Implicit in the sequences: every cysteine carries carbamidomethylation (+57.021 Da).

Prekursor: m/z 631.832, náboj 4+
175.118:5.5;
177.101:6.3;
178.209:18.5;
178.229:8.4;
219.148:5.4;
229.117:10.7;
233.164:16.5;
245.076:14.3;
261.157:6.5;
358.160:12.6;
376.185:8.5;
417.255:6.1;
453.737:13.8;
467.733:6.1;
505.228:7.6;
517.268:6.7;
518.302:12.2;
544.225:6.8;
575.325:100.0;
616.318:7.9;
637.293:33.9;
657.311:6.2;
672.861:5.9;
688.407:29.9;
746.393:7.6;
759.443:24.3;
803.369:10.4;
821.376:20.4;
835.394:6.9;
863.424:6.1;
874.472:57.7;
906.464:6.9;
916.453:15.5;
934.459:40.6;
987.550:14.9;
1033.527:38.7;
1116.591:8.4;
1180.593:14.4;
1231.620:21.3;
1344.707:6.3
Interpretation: VAEEHAPSIVFIDEIDAIGTK[GG]R - 99%
PTMs: a diglycine remnant of ubiquitin on K21
Elemental formula: C111H178N30O37
Explained intensity: 88%
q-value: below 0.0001
Species: Homo sapiens
Observed mass: 2523.299 Da
Assigned peaks:
- y1, 175.118
- internal ID, 229.117
- internal FI-CO, 233.164
- internal DE, 245.076
- internal FI, 261.157
- internal IDE, 358.160
- internal FID, 376.185
- y2, 417.255
- b9++, 467.733
- internal FIDE, 505.228
- b10++, 517.268
- y3, 518.302
- y4, 575.325
- y10++, 616.318
- b6, 637.293
- y11++, 672.861
- y5, 688.407
- y12++, 746.393
- y6, 759.443
- b8-H2O, 803.369
- b8, 821.376
- y7, 874.472
- a9, 906.464
- b9-H2O, 916.453
- b9, 934.459
- y8, 987.550
- b10, 1033.527
- y9, 1116.591
- b11, 1180.593
- y10, 1231.620
- y11, 1344.707

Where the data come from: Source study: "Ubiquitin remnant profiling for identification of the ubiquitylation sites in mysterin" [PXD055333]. The sample is from Homo sapiens. Digested with trypsin. Acquisition: HCD on Orbitrap Fusion Lumos.